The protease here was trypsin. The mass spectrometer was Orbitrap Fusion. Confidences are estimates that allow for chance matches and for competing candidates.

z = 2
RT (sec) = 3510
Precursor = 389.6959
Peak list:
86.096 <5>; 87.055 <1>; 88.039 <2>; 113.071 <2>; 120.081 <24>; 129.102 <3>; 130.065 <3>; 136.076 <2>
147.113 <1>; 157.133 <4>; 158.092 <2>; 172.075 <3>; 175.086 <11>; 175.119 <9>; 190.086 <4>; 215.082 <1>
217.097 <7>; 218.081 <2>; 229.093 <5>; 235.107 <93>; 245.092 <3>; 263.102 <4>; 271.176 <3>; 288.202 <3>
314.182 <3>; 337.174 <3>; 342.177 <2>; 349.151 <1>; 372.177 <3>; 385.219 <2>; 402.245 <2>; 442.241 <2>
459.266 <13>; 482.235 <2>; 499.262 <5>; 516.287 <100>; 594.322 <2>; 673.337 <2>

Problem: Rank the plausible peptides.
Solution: DFGGNLR 0.99

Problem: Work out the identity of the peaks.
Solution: 175.119 y1, 288.202 y2, 402.245 y3, 459.266 y4, 516.287 y5, 263.102 b2, 158.092 y1-NH3, 271.176 y2-NH3, 385.219 y3-NH3, 442.241 y4-NH3, 499.262 y5-NH3, 245.092 b2-H2O, 88.039 a1, 235.107 a2, 229.093 GGN internal, 342.177 GGNL internal, 86.096 imm. L/I, 87.055 imm. N, 120.081 imm. F

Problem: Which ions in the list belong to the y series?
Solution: y1, y2, y3, y4 and y5.

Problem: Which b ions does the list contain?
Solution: b2.

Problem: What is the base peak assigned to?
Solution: m/z 516.287 is identified as y5, representing the last 5 residues (GGNLR), charge 1+.